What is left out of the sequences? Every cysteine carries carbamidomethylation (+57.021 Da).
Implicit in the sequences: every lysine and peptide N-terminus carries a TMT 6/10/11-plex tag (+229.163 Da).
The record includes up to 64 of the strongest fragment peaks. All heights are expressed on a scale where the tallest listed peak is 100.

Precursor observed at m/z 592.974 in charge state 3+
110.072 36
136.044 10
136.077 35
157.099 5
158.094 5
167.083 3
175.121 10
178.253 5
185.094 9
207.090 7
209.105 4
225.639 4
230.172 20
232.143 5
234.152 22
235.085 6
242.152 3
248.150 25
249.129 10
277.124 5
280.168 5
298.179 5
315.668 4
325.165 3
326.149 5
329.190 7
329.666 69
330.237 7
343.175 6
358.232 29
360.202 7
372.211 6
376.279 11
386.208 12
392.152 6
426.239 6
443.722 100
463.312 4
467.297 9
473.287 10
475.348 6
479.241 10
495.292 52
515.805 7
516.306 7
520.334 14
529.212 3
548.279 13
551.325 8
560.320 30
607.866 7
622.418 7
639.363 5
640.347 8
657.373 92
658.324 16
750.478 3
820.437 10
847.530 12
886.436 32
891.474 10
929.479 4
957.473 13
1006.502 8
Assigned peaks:
  110.072 imm. H
  136.077 imm. Y
  157.099 internal PS-CO
  158.094 y1-NH3
  167.083 internal PS-H2O
  175.121 y1
  185.094 internal PS
  230.172 tag ion
  232.143 y2
  242.152 internal LQ
  248.150 b2²⁺
  249.129 internal M[+31.9898]L-CO
  277.124 internal M[+31.9898]L
  280.168 internal PSL-H2O
  298.179 internal PSL
  329.190 y6²⁺
  329.666 b3²⁺
  330.237 a1
  343.175 y3-NH3
  358.232 b1
  360.202 y3
  386.208 b4²⁺
  392.152 internal M[+31.9898]LD
  426.239 internal PSLQ
  443.722 b5²⁺
  467.297 a2
  473.287 y4
  479.241 b6²⁺
  495.292 b2
  529.212 internal HM[+31.9898]LD
  560.320 y5
  639.363 y6-H2O
  640.347 y6-NH3
  657.373 y6
  658.324 b3
  820.437 y7
  886.436 b5
  891.474 y8
  929.479 a6
  957.473 b6
  1006.502 y9
Top candidate: QHM[+31.9898]LDAYPSLQGR
Probability: 0.90
Modifications: dioxidation on M3
Backbone bonds with an ion: 12 of 12
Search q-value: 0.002
Measured neutral mass: 1775.900 Da

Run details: Origin (species): Desulfitobacterium hafniense DCB-2. Sample conditions: strain: DCB-2; material: cells; extract: OFF-Gel peptide fraction; fraction: 09. Enzyme used for proteolysis: trypsin. The mass spectrometer used was Orbitrap Fusion Lumos, with HCD as the fragmentation method.